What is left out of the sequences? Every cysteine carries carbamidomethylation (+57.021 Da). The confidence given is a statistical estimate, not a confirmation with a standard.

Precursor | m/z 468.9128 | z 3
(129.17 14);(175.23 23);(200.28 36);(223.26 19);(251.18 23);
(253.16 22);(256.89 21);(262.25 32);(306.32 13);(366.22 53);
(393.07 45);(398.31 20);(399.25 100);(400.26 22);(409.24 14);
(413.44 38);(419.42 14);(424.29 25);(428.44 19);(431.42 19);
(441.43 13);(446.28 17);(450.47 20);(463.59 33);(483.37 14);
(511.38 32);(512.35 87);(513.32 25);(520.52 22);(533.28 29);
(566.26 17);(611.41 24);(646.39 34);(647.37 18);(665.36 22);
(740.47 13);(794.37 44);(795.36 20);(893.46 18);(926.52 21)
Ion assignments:
y1	175.23
y3	413.44
y4	512.35
y4(2+)	256.89
y5	611.41
b10	893.46
b5 or y7(2+)	398.31
Proposed sequence: GLIGGDPALVVGT[Phospho]R
Probability: 99%
Molecular formula: C58H102N17O21P
Backbone bonds with an ion: 4 of 13

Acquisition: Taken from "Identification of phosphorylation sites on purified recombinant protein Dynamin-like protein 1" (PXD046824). Derived from Homo sapiens. The mass spectrometer used for acquisition was Orbitrap Fusion. Fragment m/z values are accurate only to about 0.5.